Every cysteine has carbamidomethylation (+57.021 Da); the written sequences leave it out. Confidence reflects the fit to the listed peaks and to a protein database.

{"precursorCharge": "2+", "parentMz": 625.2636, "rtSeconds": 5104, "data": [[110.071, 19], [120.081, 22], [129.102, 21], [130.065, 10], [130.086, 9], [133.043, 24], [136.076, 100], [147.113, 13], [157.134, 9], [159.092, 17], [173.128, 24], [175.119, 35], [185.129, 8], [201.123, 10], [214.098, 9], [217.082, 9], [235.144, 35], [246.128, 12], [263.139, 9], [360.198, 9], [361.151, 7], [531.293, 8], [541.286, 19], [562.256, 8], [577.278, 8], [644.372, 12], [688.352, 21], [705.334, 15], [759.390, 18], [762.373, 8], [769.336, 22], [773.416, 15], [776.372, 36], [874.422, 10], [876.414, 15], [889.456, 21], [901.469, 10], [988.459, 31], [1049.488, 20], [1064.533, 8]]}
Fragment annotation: y1 +K at 147.113, y6 at 769.336, b2 +TD at 217.082, y1-18 at 129.102, y1-17 at 130.086, immonium F at 120.081, immonium C(cam) at 133.043, immonium Y at 136.076
Proposed peptides:
1. TDYTPFSCMK: good, 90%
Mods: only the fixed ones
Error: -2.3 ppm
Backbone bonds with an ion: 3 of 9
Protein's organism: Mus musculus
Neutral mass: 1248.513 Da
Order not shown by the fragments: T1-D2, Y3-T4, P5-M9
Looks chimeric with: LAYQELQIDR (2+, m/z 624.83): y1 at 175.119, b2 at 185.129, y5 at 644.372, y6 at 773.416, y7 at 901.469, y8 at 1064.533

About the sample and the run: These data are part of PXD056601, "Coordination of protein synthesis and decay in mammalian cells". The sample derives from Mus musculus. Digestion was done with trypsin. How were the spectra acquired? On Orbitrap Exploris 480, using HCD.